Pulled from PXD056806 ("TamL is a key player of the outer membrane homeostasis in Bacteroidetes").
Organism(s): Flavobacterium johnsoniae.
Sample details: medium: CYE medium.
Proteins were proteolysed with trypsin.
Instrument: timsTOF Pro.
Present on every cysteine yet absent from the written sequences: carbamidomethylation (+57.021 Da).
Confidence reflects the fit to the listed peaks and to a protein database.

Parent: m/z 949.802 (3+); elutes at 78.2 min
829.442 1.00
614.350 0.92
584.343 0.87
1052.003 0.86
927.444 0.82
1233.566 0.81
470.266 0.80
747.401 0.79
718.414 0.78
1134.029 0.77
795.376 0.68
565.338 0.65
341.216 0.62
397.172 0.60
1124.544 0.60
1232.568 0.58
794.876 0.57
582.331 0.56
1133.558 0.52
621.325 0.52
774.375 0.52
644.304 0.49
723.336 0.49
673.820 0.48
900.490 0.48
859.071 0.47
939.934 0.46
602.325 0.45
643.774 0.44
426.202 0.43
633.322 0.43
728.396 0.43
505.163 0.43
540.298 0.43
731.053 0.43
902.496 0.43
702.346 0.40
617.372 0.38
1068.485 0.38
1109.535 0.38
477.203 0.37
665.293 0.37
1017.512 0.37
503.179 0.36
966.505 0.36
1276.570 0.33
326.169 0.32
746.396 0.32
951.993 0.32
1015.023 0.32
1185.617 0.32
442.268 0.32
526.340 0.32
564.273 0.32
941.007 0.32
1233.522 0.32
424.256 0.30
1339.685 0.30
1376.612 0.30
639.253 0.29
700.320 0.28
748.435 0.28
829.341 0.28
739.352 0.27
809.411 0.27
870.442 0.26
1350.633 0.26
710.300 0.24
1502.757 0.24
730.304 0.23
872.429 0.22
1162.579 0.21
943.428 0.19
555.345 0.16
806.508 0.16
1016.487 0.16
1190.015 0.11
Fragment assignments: y6 (614.350); y7 (728.396); y8 (829.442); y9 (900.490); y12 (1232.568); y15^2 (794.876); b5 (470.266); b7 (746.396); b14 (1502.757); y18-H2O^2 (943.428); b6-H2O (565.338); a5 (442.268); a7 (718.414); y15^2 M+1 (795.376); y12 M+1 (1233.566)
What it could be:
  EGGIILYPTDTVWGIGCDATNPEAVAK | good
Theoretical neutral mass: 2846.3797 Da | Explained intensity: 26% | Cleavages seen: 9 of 26 | Precursor neutral mass: 2846.384 Da